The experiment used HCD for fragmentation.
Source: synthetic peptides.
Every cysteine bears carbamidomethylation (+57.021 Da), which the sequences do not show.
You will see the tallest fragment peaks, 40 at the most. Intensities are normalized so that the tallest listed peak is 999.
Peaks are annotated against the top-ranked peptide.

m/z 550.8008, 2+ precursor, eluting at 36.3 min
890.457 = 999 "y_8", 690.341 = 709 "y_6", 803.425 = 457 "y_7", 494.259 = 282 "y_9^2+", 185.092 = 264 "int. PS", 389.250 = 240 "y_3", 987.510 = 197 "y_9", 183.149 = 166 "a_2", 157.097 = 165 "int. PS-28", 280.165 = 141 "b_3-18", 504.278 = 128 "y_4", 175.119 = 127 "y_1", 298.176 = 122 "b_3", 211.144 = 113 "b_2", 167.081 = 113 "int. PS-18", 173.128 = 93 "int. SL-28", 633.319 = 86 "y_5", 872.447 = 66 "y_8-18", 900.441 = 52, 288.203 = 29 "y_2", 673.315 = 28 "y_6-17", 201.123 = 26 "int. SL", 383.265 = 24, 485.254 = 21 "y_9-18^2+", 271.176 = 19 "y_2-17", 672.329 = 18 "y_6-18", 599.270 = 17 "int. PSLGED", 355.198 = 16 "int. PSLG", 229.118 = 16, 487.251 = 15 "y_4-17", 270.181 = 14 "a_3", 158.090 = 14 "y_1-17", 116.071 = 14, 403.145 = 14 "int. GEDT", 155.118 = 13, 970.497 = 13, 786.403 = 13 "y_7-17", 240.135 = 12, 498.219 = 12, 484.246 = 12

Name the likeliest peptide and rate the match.
LPSLGEDTLR
Probability correct: 0.99
Other candidates: none

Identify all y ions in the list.
y1, y2, y3, y4, y5, y6, y7, y8 and y9.

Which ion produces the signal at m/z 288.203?
The identity of the m/z 288.203 peak is y_2: the last 2 residues (LR), charge 1+.

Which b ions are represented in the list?
b2 and b3.

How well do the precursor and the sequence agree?
With a calculated m/z of 550.8009, the error comes to -0.3 ppm.